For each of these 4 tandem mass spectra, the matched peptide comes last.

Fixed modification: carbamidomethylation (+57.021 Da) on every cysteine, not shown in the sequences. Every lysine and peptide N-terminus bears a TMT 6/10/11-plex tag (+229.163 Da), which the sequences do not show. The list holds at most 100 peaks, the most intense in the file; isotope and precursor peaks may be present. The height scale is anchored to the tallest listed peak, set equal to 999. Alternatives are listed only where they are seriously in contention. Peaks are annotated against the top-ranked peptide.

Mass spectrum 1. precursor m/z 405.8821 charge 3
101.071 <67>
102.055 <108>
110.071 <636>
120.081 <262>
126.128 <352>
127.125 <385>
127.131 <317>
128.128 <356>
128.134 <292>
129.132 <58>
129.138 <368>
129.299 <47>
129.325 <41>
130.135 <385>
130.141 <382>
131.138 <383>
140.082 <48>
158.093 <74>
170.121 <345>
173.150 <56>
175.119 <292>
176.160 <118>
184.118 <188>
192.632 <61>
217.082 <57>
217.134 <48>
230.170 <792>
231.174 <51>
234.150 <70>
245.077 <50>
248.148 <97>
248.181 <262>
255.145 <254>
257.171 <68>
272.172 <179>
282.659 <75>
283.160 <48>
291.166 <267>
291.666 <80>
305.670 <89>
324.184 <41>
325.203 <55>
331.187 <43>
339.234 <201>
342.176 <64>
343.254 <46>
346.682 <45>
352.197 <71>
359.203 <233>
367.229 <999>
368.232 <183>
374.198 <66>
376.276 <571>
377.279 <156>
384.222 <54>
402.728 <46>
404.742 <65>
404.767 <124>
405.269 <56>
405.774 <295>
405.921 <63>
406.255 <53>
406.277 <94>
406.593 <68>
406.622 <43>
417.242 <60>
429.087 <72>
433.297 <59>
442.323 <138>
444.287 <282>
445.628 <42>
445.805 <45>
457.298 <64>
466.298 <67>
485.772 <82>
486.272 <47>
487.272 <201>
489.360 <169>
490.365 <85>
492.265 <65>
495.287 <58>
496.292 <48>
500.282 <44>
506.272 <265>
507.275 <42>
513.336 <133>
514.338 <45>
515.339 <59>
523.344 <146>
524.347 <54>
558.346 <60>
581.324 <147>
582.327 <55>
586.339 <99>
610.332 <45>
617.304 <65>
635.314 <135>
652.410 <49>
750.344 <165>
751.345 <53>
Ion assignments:
y1 175.119
y2 272.172
y3 359.203
y4 506.272
y5 635.314
y6 750.344
b1 367.229
b1^2 184.118
b2 466.298
b3 581.324
b3^2 291.166
y1-17 158.093
y2-17 255.145
y3-17 342.176
y5-18 617.304
b4-18^2 346.682
a1 339.234
int. DE-28 217.082
int. DE 245.077
imm E 102.055
imm H 110.071
imm F 120.081
cleaved tag 230.170
reporter ion 126.128
reporter ion 127.125
reporter ion 127.131
reporter ion 128.128
reporter ion 128.134
reporter ion 129.132
reporter ion 129.138
reporter ion 130.135
reporter ion 130.141
reporter ion 131.138
cleaved tag+i 231.174
b3^2+i 291.666
b1+i 368.232
y4+i 507.275
b3+i 582.327
y6+i 751.345
Best match: HVDEFSPR, very high, 99%
Calculated monoisotopic mass: 1214.6247 Da
Bond coverage: 7 of 7

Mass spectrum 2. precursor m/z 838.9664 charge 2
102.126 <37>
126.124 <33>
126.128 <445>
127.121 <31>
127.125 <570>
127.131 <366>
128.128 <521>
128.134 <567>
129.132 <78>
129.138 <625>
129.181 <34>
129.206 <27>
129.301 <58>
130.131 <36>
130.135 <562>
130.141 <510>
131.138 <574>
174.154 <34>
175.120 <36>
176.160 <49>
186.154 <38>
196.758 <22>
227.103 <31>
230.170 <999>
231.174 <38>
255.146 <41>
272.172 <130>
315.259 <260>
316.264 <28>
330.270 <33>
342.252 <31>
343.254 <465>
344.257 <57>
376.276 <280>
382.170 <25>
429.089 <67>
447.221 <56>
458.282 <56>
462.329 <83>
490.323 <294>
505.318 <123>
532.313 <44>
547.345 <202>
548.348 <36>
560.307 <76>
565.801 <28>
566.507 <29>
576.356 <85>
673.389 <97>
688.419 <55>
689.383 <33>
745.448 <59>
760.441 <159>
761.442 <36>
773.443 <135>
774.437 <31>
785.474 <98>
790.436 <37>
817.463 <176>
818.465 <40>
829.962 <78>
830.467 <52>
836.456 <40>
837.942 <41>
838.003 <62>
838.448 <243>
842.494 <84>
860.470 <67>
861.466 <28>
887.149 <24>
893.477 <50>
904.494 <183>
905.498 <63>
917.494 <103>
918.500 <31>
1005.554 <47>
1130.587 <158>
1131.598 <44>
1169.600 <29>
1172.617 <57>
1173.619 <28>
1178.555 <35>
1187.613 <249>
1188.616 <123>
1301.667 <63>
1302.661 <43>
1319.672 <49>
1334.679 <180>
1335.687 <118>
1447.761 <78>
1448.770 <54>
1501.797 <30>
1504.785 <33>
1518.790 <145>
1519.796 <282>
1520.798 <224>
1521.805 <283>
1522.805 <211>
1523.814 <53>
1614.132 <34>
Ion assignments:
y1 376.276
y2 505.318
y3 576.356
y5 760.441
y6 817.463
y7 904.494
y9 1130.587
y9^2 565.801
y10 1187.613
y11 1334.679
b1 343.254
b2 490.323
b3 547.345
b5 773.443
b6 860.470
b7 917.494
b10 1172.617
b11 1301.667
y10-18 1169.600
a1 315.259
a2 462.329
a5 745.448
parent-18^2 829.962
int. PE 227.103
cleaved tag 230.170
reporter ion 126.124
reporter ion 126.128
reporter ion 127.121
reporter ion 127.125
reporter ion 127.131
reporter ion 128.128
reporter ion 128.134
reporter ion 129.132
reporter ion 129.138
reporter ion 130.131
reporter ion 130.135
reporter ion 130.141
reporter ion 131.138
cleaved tag+i 231.174
a1+i 316.264
b1+i 344.257
b3+i 548.348
y5+i 761.442
y6+i 818.465
parent-18^2+i 830.467
b6+i 861.466
y7+i 905.498
b7+i 918.500
y9+i 1131.598
b10+i 1173.619
y10+i 1188.616
b11+i 1302.661
y11+i 1335.687
Best match: LFGPESGPSAEK, very high, 99%
Calculated monoisotopic mass: 1675.9187 Da
Bond coverage: 9 of 11

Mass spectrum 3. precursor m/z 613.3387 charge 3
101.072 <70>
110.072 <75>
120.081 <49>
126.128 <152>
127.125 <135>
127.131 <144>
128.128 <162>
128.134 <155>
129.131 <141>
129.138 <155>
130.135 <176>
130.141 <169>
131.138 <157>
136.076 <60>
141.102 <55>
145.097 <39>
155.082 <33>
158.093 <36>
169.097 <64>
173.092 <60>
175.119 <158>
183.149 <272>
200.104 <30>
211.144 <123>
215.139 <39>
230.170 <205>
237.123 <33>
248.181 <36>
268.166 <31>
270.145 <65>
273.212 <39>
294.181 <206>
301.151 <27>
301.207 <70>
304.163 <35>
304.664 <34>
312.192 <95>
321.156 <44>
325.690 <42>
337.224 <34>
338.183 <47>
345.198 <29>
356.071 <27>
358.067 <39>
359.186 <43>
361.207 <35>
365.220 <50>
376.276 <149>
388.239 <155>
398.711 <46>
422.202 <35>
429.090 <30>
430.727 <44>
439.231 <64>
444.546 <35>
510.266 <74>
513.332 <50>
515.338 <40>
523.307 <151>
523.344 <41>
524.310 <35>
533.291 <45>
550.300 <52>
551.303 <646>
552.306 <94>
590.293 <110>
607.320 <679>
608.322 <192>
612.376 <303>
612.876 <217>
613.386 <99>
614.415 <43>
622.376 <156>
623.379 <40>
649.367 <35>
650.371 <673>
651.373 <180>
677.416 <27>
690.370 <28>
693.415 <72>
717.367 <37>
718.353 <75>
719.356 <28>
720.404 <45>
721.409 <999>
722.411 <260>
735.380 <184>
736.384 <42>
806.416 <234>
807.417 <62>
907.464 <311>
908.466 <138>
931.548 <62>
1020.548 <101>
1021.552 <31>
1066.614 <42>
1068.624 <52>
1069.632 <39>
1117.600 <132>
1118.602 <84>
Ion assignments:
y1 175.119
y2 338.183
y3 439.231
y4 510.266
y5 607.320
y5^2 304.163
y6 735.380
y7 806.416
y8 907.464
y9 1020.548
y10 1117.600
b1 301.207
b2 388.239
b3 551.303
b4 650.371
b5 721.409
b7 931.548
y1-17 158.093
y2-17 321.156
y3-17 422.202
y5-17 590.293
y6-18 717.367
y6-17 718.353
y6-18^2 359.186
y10-18^2 550.300
b3-18 533.291
a1 273.212
a3 523.307
a4 622.376
a5 693.415
int. AP-28 141.102
int. TA-28 145.097
int. TA-18 155.082
int. AP 169.097
int. TA 173.092
int. PL-28 183.149
int. AQ 200.104
int. PL 211.144
int. LT 215.139
int. VAP 268.166
int. PAT 270.145
int. PLT-18 294.181
int. TAQ 301.151
int. PLT 312.192
imm Q 101.072
imm Y 136.076
cleaved tag 230.170
reporter ion 126.128
reporter ion 127.125
reporter ion 127.131
reporter ion 128.128
reporter ion 128.134
reporter ion 129.131
reporter ion 129.138
reporter ion 130.135
reporter ion 130.141
reporter ion 131.138
a3+i 524.310
b3+i 552.306
y5+i 608.322
a4+i 623.379
b4+i 651.373
y6-17+i 719.356
b5+i 722.411
y6+i 736.384
y7+i 807.417
y8+i 908.466
y9+i 1021.552
y10+i 1118.602
Best match: ASYVAPLTAQPATYR, very high, 99%
Calculated monoisotopic mass: 1836.9937 Da
Bond coverage: 14 of 14

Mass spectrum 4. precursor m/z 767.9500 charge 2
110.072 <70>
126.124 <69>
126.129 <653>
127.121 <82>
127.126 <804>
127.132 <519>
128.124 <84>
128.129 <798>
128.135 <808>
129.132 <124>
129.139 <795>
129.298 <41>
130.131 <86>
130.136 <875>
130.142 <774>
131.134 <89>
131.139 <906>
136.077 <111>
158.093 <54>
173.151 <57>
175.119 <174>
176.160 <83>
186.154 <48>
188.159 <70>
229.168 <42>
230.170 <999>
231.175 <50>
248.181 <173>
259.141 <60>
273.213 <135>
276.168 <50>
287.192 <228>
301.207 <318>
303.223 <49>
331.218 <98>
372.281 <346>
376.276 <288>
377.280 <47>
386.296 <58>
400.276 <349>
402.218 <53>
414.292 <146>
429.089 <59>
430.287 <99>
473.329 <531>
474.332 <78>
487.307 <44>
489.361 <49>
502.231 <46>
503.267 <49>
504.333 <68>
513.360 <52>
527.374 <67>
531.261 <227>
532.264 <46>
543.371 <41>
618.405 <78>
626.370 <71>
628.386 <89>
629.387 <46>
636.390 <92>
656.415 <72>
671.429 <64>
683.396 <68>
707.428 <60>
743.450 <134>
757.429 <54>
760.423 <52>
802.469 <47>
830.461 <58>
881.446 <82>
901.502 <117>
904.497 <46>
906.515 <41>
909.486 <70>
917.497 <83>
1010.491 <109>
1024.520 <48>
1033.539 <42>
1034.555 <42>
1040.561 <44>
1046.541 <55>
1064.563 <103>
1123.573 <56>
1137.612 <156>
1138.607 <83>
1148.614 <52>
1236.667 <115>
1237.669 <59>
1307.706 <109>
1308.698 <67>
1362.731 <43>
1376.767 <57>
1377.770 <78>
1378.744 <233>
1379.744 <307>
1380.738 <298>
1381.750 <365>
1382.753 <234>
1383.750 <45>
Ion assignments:
y1 376.276
y2 489.361
y3 618.405
b1 331.218
b2 430.287
b3 543.371
b4 671.429
b5 802.469
b6 917.497
b7 1046.541
a1 303.223
cleaved tag 230.170
reporter ion 126.124
reporter ion 126.129
reporter ion 127.121
reporter ion 127.126
reporter ion 127.132
reporter ion 128.124
reporter ion 128.129
reporter ion 128.135
reporter ion 129.132
reporter ion 129.139
reporter ion 130.131
reporter ion 130.136
reporter ion 130.142
reporter ion 131.134
reporter ion 131.139
cleaved tag+i 231.175
y1+i 377.280
Best match: TVLQMDELK, high, 90%
Calculated monoisotopic mass: 1533.8842 Da
Bond coverage: 8 of 8

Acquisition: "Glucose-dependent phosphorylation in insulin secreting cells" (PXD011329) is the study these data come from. Sampled organism(s): Rattus norvegicus. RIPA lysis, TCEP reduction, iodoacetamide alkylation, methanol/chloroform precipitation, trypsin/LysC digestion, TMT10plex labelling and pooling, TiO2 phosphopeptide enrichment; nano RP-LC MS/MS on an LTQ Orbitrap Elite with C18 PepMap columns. Digestion protease: trypsin. The instrument used was LTQ Orbitrap Elite.